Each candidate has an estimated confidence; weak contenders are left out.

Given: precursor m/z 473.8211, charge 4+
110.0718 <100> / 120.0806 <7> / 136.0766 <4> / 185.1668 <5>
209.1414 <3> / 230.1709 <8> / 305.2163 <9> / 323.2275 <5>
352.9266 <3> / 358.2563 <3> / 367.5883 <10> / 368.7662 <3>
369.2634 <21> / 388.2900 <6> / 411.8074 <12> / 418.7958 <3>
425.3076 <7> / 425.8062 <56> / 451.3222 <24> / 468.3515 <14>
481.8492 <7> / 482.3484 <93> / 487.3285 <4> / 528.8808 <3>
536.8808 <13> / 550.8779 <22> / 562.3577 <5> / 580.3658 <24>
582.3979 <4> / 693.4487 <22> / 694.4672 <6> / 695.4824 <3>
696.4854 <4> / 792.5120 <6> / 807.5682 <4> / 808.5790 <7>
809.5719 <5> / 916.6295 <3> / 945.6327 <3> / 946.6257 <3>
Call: [TMTpro]-K[TMTpro]IIHVLEK[TMTpro] 99%
Formula: C70[13C]21H157N15[15N]6O20
Calculated mass: 1891.2440 Da
Bond coverage: 7 of 7
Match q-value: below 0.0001
From protein: BAG family molecular chaperone regulator 4 (Bag4, Q8CI61)
Position in protein: 382-389
Neutral mass: 1891.255 Da
Order taken from the database: none
Fragment annotation:
ion	m/z
y1	451.3222
y2	580.3658
y3	693.4487
y4	792.5120
b1++	369.2634
b2++	425.8062
b3++	482.3484
b4++	550.8779
b4+++	367.5883
y2-H2O	562.3577
imm H	110.0718
whole tag	305.2163

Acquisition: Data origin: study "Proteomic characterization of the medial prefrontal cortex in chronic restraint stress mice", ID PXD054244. Sample from Mus musculus. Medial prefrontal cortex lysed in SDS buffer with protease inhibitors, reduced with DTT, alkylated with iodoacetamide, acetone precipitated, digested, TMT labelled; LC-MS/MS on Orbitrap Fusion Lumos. Proteins were cut into peptides with trypsin. Data acquired on Orbitrap Fusion Lumos.